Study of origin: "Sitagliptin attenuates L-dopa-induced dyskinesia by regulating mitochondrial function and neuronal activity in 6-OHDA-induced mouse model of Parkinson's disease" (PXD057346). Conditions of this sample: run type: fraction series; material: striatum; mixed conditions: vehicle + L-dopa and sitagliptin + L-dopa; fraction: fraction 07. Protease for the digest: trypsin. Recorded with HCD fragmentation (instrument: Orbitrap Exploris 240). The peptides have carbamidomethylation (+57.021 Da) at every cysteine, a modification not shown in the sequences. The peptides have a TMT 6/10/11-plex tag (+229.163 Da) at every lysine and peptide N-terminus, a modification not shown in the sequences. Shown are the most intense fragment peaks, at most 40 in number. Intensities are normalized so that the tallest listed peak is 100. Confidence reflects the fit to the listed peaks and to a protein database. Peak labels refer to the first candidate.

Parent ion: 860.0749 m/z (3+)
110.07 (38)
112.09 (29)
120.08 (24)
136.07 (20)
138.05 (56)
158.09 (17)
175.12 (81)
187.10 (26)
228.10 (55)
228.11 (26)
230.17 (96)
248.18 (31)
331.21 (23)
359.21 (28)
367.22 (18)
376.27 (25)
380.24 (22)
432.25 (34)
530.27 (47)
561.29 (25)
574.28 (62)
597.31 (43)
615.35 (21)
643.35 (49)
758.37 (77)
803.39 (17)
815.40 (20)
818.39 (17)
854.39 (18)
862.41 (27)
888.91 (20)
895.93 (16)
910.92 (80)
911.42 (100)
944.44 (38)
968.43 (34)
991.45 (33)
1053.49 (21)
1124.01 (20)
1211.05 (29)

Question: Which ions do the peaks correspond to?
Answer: 175.12: y1 +R, 432.25: y4 +VSA, 561.29: y5 +E, 862.41: y8 +TAE, 991.45: y9 +E, 574.28: y10++ +R, 910.92: y17++, 968.43: y18++ +N[Deamidated], 1053.49: y20++ +GI, 359.21: b1 +E, 530.27: b3 +NG, 643.35: b4 +I, 758.37: b5 +N[Deamidated], 815.40: b6 +G, 944.44: b7 +E, 158.09: y1-NH3, 331.21: a1, 615.35: a4, 854.39: parent-NH3+++, 187.10: int(VS), 112.09: immonium R-NH3, 230.17: cleaved tag, 911.42: y17++ isotope

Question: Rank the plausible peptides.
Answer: ENGIN[Deamidated]GELTSADRETAEEVSAR (0.99)